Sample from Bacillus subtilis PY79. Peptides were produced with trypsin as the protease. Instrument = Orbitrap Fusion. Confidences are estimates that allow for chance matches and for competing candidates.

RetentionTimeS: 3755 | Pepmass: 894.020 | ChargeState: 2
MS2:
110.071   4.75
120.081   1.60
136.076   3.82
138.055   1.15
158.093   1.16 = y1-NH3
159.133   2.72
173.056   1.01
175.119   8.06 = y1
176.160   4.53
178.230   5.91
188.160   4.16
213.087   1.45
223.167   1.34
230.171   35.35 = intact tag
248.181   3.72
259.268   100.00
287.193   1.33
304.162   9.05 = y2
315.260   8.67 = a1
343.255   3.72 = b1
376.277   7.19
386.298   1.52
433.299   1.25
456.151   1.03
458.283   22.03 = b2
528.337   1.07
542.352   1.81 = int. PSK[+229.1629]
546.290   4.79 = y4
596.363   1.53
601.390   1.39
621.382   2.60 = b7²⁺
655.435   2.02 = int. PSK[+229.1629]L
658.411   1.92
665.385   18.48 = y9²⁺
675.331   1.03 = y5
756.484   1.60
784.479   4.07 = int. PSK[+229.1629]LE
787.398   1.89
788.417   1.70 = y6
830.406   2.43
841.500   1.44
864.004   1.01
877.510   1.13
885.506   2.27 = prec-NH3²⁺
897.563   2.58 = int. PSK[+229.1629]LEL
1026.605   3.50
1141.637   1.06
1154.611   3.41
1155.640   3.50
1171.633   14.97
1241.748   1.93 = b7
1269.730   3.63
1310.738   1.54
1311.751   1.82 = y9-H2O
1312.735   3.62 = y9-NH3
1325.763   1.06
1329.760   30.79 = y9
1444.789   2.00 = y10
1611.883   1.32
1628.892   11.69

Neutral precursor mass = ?
1786.025 Da, found by subtracting 1.00728 from the m/z and multiplying the difference by 2.

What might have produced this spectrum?
[+229.1629]-IDPSK[+229.1629]LELEER
Confidence in the match: 0.99

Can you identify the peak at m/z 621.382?
Peak m/z 621.382 -> b7²⁺: the first 7 residues (IDPSKLE), charge 2+.

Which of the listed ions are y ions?
y1, y2, y4, y5, y6, y9 and y10.